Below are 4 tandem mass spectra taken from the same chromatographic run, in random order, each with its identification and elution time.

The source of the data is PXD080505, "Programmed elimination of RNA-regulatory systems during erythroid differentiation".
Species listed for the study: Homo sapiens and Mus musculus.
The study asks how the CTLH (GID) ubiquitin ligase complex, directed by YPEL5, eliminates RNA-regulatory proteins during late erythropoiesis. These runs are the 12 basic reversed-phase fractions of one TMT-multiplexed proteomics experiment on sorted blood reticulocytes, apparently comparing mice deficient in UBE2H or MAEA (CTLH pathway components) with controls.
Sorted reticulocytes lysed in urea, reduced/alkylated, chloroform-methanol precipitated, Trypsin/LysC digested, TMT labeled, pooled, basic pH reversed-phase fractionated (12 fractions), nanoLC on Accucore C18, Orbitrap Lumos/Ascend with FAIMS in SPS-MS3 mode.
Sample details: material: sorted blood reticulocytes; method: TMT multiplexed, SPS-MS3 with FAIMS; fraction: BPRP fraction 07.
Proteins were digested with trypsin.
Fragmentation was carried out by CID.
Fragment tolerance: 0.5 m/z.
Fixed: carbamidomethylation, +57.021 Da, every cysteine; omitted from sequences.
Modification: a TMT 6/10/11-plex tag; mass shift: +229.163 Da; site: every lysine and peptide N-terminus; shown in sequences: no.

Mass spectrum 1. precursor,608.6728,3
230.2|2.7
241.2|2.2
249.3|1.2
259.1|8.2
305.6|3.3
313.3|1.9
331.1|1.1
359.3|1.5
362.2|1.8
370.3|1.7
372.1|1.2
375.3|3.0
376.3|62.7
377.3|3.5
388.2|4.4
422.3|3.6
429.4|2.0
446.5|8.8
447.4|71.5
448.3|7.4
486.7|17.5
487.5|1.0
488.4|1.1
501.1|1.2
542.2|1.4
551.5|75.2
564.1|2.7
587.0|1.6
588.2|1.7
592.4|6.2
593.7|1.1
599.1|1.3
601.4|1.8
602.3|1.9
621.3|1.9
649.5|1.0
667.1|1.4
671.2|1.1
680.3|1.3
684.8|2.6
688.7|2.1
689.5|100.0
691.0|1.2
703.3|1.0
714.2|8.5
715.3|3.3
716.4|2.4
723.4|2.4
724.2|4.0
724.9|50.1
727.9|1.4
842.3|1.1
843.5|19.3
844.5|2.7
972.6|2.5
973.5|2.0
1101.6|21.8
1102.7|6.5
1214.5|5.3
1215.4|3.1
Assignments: y3++ = 305.6; y1+ = 376.3; y1+ M+1 = 377.3; b5++ = 422.3; y2-H2O+ = 429.4; y2+ = 447.4; y2+ M+1 = 448.3; b6++ = 486.7; b7++ = 551.5; y3-H2O+ = 592.4; b9++ = 689.5; b4+ = 714.2; b4+ M+1 = 715.3; y4+ = 723.4; b10++ = 724.9; b5+ = 843.5; b5+ M+1 = 844.5; b6+ = 972.6; b7+ = 1101.6; b7+ M+1 = 1102.7; b8+ = 1214.5; b8+ M+1 = 1215.4
Candidate: ELELEEELYAK (near certain)
Retention time: 67.8 min

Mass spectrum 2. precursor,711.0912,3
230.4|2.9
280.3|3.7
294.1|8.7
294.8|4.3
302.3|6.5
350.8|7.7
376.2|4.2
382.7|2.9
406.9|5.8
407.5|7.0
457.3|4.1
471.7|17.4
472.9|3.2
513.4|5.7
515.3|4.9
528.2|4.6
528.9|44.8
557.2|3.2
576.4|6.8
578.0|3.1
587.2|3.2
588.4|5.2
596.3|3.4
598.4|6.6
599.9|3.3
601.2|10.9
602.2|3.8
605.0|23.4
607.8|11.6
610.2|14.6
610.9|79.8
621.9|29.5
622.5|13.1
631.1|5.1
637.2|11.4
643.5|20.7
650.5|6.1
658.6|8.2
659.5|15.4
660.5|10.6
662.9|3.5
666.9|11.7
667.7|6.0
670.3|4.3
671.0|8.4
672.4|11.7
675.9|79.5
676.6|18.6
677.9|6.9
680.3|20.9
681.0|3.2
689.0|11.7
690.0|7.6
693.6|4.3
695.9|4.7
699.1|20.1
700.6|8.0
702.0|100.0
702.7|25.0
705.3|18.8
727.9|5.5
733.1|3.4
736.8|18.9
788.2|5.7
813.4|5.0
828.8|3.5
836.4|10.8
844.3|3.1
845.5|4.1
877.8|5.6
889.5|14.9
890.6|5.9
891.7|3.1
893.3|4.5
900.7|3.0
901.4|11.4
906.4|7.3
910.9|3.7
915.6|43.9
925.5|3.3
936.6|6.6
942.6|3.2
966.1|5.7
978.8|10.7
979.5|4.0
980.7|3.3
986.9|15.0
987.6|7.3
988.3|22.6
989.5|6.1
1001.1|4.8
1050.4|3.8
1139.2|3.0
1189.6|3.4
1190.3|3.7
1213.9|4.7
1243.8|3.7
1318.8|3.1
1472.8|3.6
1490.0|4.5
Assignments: b1++ = 294.1; y3+ = 302.3; b5++ = 528.9; b10+++ = 610.9; b7++ = 621.9; b11+++ = 643.5; y4+ = 659.5; b8++ or a2+ = 672.4; b12+++ = 675.9; b2+ = 700.6; parent-H2O+++ = 705.3; b9++ = 736.8; y6+ = 889.5; y6+ M+1 = 890.6; b10++ = 915.6; b4+ = 942.6; y9+ = 1189.6; y10+ = 1318.8; b9+ = 1472.8
Candidate: KIIENGETEKPVS (near certain)
Retention time: 25.2 min

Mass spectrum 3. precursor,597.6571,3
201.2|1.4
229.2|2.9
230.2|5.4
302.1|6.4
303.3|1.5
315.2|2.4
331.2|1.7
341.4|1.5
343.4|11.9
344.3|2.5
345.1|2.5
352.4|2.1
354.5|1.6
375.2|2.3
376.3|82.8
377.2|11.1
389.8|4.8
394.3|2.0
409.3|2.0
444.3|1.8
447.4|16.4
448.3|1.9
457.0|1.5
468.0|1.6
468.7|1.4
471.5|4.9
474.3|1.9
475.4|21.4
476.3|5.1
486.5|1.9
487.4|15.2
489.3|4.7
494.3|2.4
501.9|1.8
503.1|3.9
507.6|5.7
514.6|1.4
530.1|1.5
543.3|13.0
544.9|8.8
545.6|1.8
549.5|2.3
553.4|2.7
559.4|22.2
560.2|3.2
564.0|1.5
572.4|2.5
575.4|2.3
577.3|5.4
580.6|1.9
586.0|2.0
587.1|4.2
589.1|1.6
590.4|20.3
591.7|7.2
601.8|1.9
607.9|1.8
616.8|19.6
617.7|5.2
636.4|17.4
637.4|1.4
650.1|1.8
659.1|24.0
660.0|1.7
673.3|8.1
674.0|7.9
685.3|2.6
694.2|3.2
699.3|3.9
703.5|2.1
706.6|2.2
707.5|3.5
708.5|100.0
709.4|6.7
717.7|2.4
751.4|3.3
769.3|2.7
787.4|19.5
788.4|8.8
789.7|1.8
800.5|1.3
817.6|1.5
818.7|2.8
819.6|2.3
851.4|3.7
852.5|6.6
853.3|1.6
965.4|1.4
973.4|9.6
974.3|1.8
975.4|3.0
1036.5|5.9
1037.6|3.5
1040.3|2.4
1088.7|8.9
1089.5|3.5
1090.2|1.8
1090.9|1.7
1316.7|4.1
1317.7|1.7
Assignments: y4++ = 352.4; y1+ = 376.3; y1+ M+1 = 377.2; y2+ = 475.4; y2+ M+1 = 476.3; b6++ = 487.4; b7++ = 544.9; a3+ = 559.4; y3-H2O+ = 572.4; y3+ = 590.4; b9++ = 659.1; y4+ = 703.5; b10++ = 708.5; b5+ = 787.4; b5+ M+1 = 788.4; b6+ = 973.4; b6+ M+1 = 974.3; b7+ = 1088.7; b7+ M+1 = 1089.5
Candidate: VEEEAWDLDVK (near certain)
Retention time: 62.6 min

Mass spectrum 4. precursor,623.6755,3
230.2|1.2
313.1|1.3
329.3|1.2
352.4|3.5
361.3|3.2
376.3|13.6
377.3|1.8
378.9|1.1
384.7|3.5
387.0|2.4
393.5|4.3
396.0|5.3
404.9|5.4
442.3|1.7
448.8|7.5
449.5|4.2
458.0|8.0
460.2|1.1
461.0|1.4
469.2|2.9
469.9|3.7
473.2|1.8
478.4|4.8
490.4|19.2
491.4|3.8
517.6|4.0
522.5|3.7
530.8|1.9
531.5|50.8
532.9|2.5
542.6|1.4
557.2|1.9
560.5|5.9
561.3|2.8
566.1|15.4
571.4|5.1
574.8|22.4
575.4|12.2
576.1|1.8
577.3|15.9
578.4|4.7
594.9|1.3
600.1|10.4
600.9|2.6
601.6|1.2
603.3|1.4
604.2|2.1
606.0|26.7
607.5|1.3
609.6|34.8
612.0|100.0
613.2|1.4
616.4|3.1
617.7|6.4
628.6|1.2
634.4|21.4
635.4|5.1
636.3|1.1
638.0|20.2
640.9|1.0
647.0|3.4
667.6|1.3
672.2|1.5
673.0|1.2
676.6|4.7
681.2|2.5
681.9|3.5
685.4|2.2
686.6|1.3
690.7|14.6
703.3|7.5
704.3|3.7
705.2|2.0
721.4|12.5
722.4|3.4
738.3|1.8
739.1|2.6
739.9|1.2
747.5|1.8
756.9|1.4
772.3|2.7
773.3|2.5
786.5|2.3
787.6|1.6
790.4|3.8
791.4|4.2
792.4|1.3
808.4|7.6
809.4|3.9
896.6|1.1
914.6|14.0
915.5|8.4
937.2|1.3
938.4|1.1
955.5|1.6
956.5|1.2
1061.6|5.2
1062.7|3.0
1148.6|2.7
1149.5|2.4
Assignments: y1+ = 376.3; y1+ M+1 = 377.3; b7++ = 458.0; y7++ = 478.4; y2+ = 490.4; y2+ M+1 = 491.4; b8++ = 531.5; b9-H2O++ = 566.1; b3+ = 571.4; b9++ = 574.8; y3+ = 577.3; y3+ M+1 = 578.4; b10-H2O++ = 609.6; y4-H2O+ = 616.4; y4+ = 634.4; y4+ M+1 = 635.4; b11-H2O++ = 638.0; b11++ = 647.0; b5+ = 685.4; b12++ = 690.7; y5+ = 721.4; y5+ M+1 = 722.4; b6+ = 786.5; y6-H2O+ = 790.4; y6-NH3+ = 791.4; y6-NH3+ M+1 = 792.4; y6+ = 808.4; y6+ M+1 = 809.4; b7+ = 914.6; b7+ M+1 = 915.5; b8+ = 1061.6; b8+ M+1 = 1062.7; b9+ = 1148.6; b9+ M+1 = 1149.5
Candidate: VLEGGTQFSSGSNK (near certain)
Retention time: 26.8 min